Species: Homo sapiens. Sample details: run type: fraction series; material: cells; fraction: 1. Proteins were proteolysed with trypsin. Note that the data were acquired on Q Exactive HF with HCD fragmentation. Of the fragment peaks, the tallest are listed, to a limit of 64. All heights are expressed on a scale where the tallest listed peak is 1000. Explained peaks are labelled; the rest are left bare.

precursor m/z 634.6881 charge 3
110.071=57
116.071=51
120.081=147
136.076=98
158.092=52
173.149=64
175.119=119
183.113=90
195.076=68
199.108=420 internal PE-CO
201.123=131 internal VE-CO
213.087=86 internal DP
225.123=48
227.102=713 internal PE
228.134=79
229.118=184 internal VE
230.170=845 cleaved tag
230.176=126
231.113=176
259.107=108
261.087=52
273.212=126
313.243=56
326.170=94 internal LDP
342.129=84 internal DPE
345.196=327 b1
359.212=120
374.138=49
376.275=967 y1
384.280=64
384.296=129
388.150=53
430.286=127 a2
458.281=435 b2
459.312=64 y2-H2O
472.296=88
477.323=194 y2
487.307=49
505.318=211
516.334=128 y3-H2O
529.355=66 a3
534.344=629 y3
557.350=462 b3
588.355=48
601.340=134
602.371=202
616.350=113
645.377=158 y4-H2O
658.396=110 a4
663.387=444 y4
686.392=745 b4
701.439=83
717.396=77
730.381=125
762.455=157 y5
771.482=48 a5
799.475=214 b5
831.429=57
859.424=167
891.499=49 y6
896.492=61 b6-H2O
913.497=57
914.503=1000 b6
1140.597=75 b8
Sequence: (tmt)-DLVELDPEVEGTK(tmt) [very high, 99%]
Mods: a TMT 6/10/11-plex tag on the N-terminus and a TMT 6/10/11-plex tag on K13
Monoisotopic mass: 1901.0399 Da
Share of listed intensity explained: 73%
Bond coverage: 12 of 12
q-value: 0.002
Source protein: Golgi phosphoprotein 3-like (GOLPH3L, Q9H4A5)
Position in protein: 256-268
Order not fixed by the main ion series: none